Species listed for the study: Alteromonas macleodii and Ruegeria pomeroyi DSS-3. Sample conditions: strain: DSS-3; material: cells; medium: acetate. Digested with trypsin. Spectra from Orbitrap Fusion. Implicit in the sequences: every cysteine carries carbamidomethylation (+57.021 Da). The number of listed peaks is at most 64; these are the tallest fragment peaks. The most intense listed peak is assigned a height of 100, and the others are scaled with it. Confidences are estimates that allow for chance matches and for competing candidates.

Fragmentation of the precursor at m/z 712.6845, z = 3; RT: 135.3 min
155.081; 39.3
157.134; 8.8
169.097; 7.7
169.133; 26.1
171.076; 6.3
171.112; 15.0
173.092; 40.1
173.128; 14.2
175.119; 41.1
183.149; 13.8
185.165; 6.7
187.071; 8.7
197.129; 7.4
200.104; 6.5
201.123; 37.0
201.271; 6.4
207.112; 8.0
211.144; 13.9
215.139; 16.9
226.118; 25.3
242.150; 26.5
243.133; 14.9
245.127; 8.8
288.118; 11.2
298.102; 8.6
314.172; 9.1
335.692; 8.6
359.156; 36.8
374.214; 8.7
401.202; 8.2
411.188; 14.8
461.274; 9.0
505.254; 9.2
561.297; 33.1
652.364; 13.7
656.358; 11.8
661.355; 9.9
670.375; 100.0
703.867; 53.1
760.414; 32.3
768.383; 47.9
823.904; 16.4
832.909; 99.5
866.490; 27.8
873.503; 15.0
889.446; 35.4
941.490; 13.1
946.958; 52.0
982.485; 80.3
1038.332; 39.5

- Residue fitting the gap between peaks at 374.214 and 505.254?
  Observed 131.040, residue mass 131.040, matched to methionine (M).

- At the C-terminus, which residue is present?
  Arginine [R].

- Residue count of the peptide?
  A total of 19 residues.

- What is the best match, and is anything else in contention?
  ATADIEEGLDRLEAFMQAR
Assignment confidence: near certain, 99%

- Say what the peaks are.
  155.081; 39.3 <b2-H2O>
157.134; 8.8 <none>
169.097; 7.7 <none>
169.133; 26.1 <none>
171.076; 6.3 <none>
171.112; 15.0 <GL internal>
173.092; 40.1 <b2>
173.128; 14.2 <none>
175.119; 41.1 <y1>
183.149; 13.8 <none>
185.165; 6.7 <none>
187.071; 8.7 <AD internal>
197.129; 7.4 <none>
200.104; 6.5 <QA internal>
201.123; 37.0 <none>
201.271; 6.4 <none>
207.112; 8.0 <none>
211.144; 13.9 <none>
215.139; 16.9 <IE-CO internal>
226.118; 25.3 <b3-H2O>
242.150; 26.5 <none>
243.133; 14.9 <IE internal>
245.127; 8.8 <none>
288.118; 11.2 <TAD internal>
298.102; 8.6 <none>
314.172; 9.1 <LEA internal>
335.692; 8.6 <none>
359.156; 36.8 <b4>
374.214; 8.7 <y3>
401.202; 8.2 <TADI internal>
411.188; 14.8 <none>
461.274; 9.0 <none>
505.254; 9.2 <y4>
561.297; 33.1 <y9++>
652.364; 13.7 <none>
656.358; 11.8 <none>
661.355; 9.9 <none>
670.375; 100.0 <none>
703.867; 53.1 <y12++>
760.414; 32.3 <none>
768.383; 47.9 <y13++>
823.904; 16.4 <y14-H2O++>
832.909; 99.5 <y14++>
866.490; 27.8 <none>
873.503; 15.0 <none>
889.446; 35.4 <y15++>
941.490; 13.1 <none>
946.958; 52.0 <y16++>
982.485; 80.3 <y17++>
1038.332; 39.5 <none>